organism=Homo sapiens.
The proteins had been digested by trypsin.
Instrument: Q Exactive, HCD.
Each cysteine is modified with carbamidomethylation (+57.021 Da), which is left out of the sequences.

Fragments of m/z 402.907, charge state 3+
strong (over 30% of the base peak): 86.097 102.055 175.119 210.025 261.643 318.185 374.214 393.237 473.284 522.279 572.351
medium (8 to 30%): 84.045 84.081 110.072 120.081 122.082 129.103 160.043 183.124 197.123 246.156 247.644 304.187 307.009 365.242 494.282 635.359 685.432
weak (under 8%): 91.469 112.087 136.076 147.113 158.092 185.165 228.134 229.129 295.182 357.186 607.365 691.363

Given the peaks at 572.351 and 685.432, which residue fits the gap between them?
Observed difference: 113.081. Matching residue: leucine or isoleucine (L/I). Residue mass: 113.084.

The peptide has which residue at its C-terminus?
That is arginine (R).

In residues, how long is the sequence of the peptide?
Number of residues: 10.

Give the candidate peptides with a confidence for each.
1. RVHELVVQAR (99%)

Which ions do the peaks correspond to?
473.28,y4
86.10,immonium L/I
572.35,y5
261.64,b4++
522.28,b4
393.24,b3
102.06,immonium E
318.19,b5++
374.21,y3
175.12,y1
635.36,b5
110.07,immonium H
84.05,immonium E-H2O
197.12,b3++
685.43,y6
246.16,y2
365.24,a3
494.28,a4
158.09,y1-NH3
112.09,immonium R-NH3
228.13,internal VQ
607.37,a5
357.19,y3-NH3
229.13,y2-NH3

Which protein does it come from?
Protocadherin-16 (DCHS1, Q96JQ0), residues 326 to 335.

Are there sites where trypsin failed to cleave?
Yes, 1; the enzyme did not cut after R1.